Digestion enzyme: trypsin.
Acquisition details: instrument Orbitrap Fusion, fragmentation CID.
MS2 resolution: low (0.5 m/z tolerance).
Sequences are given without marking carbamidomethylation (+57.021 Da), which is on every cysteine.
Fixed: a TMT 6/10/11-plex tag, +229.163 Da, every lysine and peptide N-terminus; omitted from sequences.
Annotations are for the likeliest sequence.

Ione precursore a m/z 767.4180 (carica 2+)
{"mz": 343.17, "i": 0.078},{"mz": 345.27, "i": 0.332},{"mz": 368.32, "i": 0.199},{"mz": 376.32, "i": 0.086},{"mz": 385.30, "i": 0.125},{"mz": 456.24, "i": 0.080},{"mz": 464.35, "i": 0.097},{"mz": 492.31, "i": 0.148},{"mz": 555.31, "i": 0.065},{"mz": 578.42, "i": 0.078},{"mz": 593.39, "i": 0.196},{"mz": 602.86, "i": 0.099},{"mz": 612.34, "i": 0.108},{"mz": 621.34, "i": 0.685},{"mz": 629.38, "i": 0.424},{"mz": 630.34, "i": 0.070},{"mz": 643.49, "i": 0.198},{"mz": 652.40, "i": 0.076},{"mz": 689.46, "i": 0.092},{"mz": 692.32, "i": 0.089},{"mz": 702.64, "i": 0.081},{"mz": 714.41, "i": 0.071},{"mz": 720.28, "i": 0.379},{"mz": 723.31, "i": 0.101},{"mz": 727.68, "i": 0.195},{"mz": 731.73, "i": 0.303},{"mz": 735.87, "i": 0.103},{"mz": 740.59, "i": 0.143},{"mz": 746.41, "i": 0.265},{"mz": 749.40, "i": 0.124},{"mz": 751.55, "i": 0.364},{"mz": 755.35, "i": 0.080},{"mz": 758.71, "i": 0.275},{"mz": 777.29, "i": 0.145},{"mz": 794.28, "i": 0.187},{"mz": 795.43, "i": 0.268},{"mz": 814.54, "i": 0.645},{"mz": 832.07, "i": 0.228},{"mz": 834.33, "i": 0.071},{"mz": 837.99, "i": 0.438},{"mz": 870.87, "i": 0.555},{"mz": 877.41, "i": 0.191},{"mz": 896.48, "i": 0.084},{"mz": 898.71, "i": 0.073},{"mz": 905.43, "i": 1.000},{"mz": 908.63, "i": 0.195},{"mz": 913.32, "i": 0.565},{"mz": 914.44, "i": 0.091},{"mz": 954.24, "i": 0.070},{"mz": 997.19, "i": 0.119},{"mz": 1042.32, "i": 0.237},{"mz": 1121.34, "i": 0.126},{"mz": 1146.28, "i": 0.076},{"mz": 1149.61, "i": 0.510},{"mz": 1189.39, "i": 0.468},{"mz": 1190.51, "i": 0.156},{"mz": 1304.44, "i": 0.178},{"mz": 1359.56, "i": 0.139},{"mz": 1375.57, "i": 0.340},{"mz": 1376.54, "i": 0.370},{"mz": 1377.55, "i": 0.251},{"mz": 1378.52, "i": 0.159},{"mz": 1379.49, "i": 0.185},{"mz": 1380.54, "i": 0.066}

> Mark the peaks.
| m/z | ion |
|---|---|
| 345.27 | b1 |
| 385.30 | y3 |
| 464.35 | a2 |
| 492.31 | b2 |
| 593.39 | a3 |
| 612.34 | y5-NH3 |
| 621.34 | b3 |
| 629.38 | y5 |
| 630.34 | y5 M+1 |
| 692.32 | a4 |
| 720.28 | b4 |
| 749.40 | a5 |
| 758.71 | parent-H2O++ |
| 777.29 | b5 |
| 814.54 | y7 |
| 896.48 | y8-NH3 |
| 905.43 | b6 |
| 913.32 | y8 |
| 914.44 | y8 M+1 |
| 1042.32 | y9 |
| 1149.61 | b8 |
| 1189.39 | y10 |
| 1190.51 | y10 M+1 |
| 1359.56 | b10 |

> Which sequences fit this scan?
DFEVGQPFPLR
Assignment confidence: 99%
Not ruled out: none